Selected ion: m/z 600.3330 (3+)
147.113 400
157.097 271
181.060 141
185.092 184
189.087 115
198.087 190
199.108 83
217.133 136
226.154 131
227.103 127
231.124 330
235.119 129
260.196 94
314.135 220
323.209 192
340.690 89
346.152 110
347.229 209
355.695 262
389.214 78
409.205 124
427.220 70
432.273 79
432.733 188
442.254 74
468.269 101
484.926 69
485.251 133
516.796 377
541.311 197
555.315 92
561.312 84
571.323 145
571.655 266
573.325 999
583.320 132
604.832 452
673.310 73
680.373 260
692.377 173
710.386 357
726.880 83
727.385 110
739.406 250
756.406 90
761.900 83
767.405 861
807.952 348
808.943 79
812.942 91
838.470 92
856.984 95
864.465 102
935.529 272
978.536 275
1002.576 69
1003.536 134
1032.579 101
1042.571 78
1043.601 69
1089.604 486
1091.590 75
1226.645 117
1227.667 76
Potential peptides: {"SPSLRPEPPKHPESIK": "99%"}
PTMs: none
Chemical formula: C80H131N23O24
Mass error: +1.9 ppm
Protein: Bromodomain-containing protein 4 (BRD4, O60885)
Taxon: Homo sapiens
Measured neutral mass: 1797.977 Da
Specificity: one end was not made by the enzyme
Residues whose order the peaks leave open: S3-R5, P6-E7, P12-E13
Interpreted peaks: y1 = 147.113, a2 = 157.097, b2 = 185.092, PE-CO internal = 199.108, PK internal = 226.154, PE internal = 227.103, HP internal = 235.119, y2 = 260.196, PES internal = 314.135, PPK internal = 323.209, y3 = 347.229, y6++ = 355.695, PESI internal = 427.220, b8++ = 432.733, y8++ = 468.269, y9++ = 516.796, b5 = 541.311, y5-H2O = 555.315, y15+++ = 571.323, y15+++ isotope = 571.655, y5 = 573.325, b11-H2O++ = 604.832, PSLRPE internal = 680.373, y6-H2O = 692.377, y6 = 710.386, b13++ = 726.880, b13++ isotope = 727.385, a7 = 739.406, b7 = 767.405, y14++ = 807.952, y7 = 838.470, b8 = 864.465, y8 = 935.529, y9 = 1032.579, b10 = 1089.604

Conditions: The sample under study is from Homo sapiens. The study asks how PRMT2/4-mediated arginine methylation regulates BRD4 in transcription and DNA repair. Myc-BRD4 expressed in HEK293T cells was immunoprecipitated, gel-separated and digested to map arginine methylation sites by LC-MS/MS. Sample conditions: strain: HEK293T; material: Myc-BRD4 immunoprecipitate gel band; genotype: overexpression of Myc-BRD4. Proteolysis: trypsin. Peptides were fragmented with HCD and the spectra were recorded on Orbitrap Fusion Lumos.